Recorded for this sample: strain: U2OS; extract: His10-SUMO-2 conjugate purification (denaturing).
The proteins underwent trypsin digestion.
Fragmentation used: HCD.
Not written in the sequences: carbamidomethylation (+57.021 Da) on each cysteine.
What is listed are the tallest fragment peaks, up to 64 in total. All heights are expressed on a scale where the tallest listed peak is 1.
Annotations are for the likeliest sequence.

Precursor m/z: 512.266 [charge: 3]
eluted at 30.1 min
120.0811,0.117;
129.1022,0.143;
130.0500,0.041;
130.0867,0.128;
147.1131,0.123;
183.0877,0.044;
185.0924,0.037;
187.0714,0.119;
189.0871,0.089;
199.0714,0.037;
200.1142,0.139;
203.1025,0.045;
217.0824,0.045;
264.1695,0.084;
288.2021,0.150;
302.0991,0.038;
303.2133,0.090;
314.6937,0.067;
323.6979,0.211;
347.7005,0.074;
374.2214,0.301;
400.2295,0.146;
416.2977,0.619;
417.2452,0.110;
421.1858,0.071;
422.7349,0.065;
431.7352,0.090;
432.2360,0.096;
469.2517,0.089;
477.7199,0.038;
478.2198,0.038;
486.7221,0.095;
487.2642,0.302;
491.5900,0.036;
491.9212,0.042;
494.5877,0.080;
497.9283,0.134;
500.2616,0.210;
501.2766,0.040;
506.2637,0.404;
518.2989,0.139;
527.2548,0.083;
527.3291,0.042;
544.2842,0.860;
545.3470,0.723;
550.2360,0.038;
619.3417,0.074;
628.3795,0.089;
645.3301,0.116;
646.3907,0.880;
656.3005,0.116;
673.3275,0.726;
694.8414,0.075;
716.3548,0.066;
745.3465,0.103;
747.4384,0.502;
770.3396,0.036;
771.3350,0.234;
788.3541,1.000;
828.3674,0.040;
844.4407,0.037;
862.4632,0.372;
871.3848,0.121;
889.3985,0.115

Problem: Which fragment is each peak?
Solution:
147.1131	y1 +K
303.2133	y2 +R
416.2977	y3 +L
646.3907	y5 +TE
323.6979	y5^2+
747.4384	y6 +T
374.2214	y6^2+
862.4632	y7 +D
431.7352	y7^2+
200.1142	b1 +[Carbamyl]-R
400.2295	b3 +LS
487.2642	b4 +S
544.2842	b5 +G
673.3275	b6 +E
788.3541	b7 +D
889.3985	b8 +T
694.8414	b12^2+
129.1022	y1-H2O
130.0867	y1-NH3
527.3291	y4-H2O
264.1695	y4-H2O^2+
628.3795	y5-H2O
314.6937	y5-H2O^2+
469.2517	b4-H2O
527.2548	b5-NH3
656.3005	b6-NH3
770.3396	b7-H2O
871.3848	b8-H2O
486.7221	b9-H2O^2+
645.3301	a6
506.2637	p-H2O^3+
185.0924	internal-TT-H2O
187.0714	internal-GE
189.0871	internal-DT-CO
199.0714	internal-DT-H2O
203.1025	internal-TT
217.0824	internal-DT
302.0991	internal-GED
432.2360	y7^2+ M+1

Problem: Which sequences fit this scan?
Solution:
* [Carbamyl]-RLSSGEDTTELRK (near certain, 99%)

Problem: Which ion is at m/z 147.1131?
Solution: That peak, m/z 147.1131, is y1: the last residue (K), charge 1+.